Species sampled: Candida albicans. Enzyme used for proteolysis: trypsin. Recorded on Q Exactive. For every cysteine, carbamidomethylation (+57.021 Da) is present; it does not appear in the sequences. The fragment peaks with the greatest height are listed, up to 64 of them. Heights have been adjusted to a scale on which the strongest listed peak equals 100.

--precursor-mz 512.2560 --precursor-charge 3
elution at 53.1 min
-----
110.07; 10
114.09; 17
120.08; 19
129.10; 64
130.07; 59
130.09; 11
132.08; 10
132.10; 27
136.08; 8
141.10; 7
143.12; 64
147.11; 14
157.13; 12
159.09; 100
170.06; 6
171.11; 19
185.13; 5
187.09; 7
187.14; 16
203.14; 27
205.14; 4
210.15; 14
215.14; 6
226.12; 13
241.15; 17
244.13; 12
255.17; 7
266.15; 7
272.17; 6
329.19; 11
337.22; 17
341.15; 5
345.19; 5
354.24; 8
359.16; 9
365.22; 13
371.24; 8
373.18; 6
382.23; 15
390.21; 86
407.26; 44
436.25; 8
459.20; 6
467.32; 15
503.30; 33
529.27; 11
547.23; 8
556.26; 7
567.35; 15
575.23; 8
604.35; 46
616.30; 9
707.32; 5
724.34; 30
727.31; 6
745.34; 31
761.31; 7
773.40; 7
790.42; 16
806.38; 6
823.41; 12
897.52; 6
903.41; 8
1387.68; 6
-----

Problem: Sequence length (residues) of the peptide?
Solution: It has 13 residues.

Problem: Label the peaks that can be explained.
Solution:
m/z 159.09: imm(W)
m/z 390.21: y3
m/z 129.10: y1-H2O
m/z 143.12: a2
m/z 604.35: y5
m/z 503.30: y4
m/z 745.34: b7
m/z 171.11: b2
m/z 790.42: y6
m/z 187.14: internal-TI-CO
m/z 147.11: y1
m/z 244.13: internal-DK
m/z 529.27: b5
m/z 130.09: y1-NH3
m/z 359.16: internal-DKD
m/z 616.30: b6
m/z 773.40: y6-NH3
m/z 215.14: internal-TI

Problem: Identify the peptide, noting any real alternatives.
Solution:
  GLDKDSEWTIWGK	high, 99%

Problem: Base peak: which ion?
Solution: That peak, m/z 159.09, is imm(W): the immonium ion of tryptophan.

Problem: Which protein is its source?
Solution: Sedoheptulose-bisphosphatase (CAALFM_C207420WA, A0A1D8PHW0), residues 124 to 136.

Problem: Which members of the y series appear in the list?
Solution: y1, y3, y4, y5 and y6.

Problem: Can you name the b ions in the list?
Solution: b2, b5, b6 and b7.